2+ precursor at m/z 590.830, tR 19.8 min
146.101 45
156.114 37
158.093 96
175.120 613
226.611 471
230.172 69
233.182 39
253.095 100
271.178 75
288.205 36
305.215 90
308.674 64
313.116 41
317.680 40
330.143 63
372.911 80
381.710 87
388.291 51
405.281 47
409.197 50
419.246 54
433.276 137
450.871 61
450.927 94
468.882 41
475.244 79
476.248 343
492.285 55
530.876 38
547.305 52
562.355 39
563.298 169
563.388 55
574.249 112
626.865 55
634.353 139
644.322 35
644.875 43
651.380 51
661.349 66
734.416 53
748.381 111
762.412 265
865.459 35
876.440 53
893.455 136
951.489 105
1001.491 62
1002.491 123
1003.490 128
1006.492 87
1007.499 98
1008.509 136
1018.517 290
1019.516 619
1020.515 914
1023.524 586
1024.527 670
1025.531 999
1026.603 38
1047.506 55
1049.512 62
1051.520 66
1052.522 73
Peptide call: [TMTpro]-QSNQMLR (prob. 0.99)
Matched intensity: 21%; Protein's organism: Mus musculus; Precursor neutral mass: 1179.645 Da; Stretches of unproven order: none
Identified fragments: y1 (175.120); b4 (762.412); b3 (634.353); b1 (433.276); b5 (893.455); y6 (748.381); y1-NH3 (158.093); tag ion (305.215); y2-NH3 (271.178); y5 (661.349); y3 (419.246); a4 (734.416); y4 (547.305); a1 (405.281); y2 (288.205); y5-NH3 (644.322); a5 (865.459)

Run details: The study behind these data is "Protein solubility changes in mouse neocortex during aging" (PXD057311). Sample species: Mus musculus. The sample: run type: fraction series; material: neocortex; fraction: basic pH fraction 54. Proteins were cut into peptides with trypsin. Fragmentation: HCD; instrument: Orbitrap Exploris 480.